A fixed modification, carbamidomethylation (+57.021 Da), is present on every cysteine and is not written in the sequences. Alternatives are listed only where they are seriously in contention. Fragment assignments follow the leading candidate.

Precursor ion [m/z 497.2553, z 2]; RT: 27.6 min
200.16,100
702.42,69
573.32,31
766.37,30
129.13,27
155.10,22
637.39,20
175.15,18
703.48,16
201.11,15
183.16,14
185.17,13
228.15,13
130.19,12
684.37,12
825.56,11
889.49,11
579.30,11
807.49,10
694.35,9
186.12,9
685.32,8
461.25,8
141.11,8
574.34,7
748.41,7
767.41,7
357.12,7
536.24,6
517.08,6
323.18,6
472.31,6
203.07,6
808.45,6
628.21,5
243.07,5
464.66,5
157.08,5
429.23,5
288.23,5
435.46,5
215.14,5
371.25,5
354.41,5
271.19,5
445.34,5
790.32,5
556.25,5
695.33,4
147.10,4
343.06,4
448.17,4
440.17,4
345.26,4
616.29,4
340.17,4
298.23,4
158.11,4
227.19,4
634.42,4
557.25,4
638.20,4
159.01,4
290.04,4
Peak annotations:
y1+: 175.15
y2+: 288.23
y4+: 536.24
y5+: 637.39
y6+: 766.37
b2+: 228.15
b3+: 357.12
y1-H2O+: 157.08
y2-NH3+: 271.19
y6-H2O+: 748.41
b3-NH3+: 340.17
a2+: 200.16
y5+ iso1: 638.20
y6+ iso1: 767.41
Sequence: NIETTM(ox)LR
Confidence: 0.99
Not ruled out: nothing close
Modifications: oxidation on M6
Molecular formula: C40H72N12O15S
Theoretical neutral mass: 992.4961 Da
Precursor mass error: -0.0 ppm
Bond coverage: 5 of 7
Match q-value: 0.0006
Measured neutral mass: 992.496 Da
Stretches of unproven order: N1-I2, T5-M6

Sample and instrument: Origin (species): Mycolicibacterium smegmatis. Sample details: material: whole cells; medium: Middlebrook 7H9; time: mid-exponential phase (OD600 0.8); genotype: nagA deletion mutant. Digest: trypsin. What were the spectra measured on? Orbitrap Fusion. Fragment m/z values are accurate only to about 0.5.